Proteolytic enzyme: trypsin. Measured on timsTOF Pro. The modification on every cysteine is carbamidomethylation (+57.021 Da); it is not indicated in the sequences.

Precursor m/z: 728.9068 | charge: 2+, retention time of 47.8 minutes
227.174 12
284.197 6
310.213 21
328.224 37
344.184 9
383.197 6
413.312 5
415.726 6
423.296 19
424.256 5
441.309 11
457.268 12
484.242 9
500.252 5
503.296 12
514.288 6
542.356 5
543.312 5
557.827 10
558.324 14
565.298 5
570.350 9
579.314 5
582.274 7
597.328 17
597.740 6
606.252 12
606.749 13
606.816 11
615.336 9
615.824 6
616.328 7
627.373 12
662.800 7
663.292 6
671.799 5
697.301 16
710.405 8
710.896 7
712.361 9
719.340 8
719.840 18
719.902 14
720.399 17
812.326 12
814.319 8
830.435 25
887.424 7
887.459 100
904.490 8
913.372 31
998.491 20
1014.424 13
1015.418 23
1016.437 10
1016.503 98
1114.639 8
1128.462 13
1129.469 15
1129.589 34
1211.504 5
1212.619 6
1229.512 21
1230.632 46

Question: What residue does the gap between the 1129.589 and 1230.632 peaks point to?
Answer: Taking the difference yields 101.043, in agreement with threonine (T), residue mass 101.048.

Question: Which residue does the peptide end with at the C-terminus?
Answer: R = arginine.

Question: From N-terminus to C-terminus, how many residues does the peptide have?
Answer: 13 amino acid residues.

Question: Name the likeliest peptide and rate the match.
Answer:
- IITIEGTPEQISR (prob. 0.99)

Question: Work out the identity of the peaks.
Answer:
m/z 887.46: y8
m/z 1016.50: y9
m/z 1230.63: y11
m/z 328.22: b3
m/z 1129.59: y10
m/z 830.44: y7
m/z 310.21: b3-H2O
m/z 998.49: y9-H2O
m/z 423.30: b4-H2O
m/z 720.40: parent-NH3^2
m/z 719.90: parent-H2O^2
m/z 627.37: b6
m/z 503.30: y4
m/z 457.27: int(ITIE)
m/z 227.17: b2
m/z 606.82: y11-H2O^2
m/z 441.31: b4
m/z 712.36: y6-NH3
m/z 570.35: b5
m/z 344.18: int(TIE)
m/z 710.41: b7-H2O
m/z 616.33: y11^2 iso1
m/z 1212.62: y11-H2O
m/z 415.73: y7^2
m/z 615.82: y11^2
m/z 542.36: a5
m/z 413.31: a4
m/z 565.30: y10^2
Another precursor seems to contribute: LLTNTTDDFEMR (2+, m/z 728.35): b5 543.31, y4 582.27, y5 697.30, y6 812.33, y7 913.37, y8 1014.42, y9 1128.46, y10 1229.51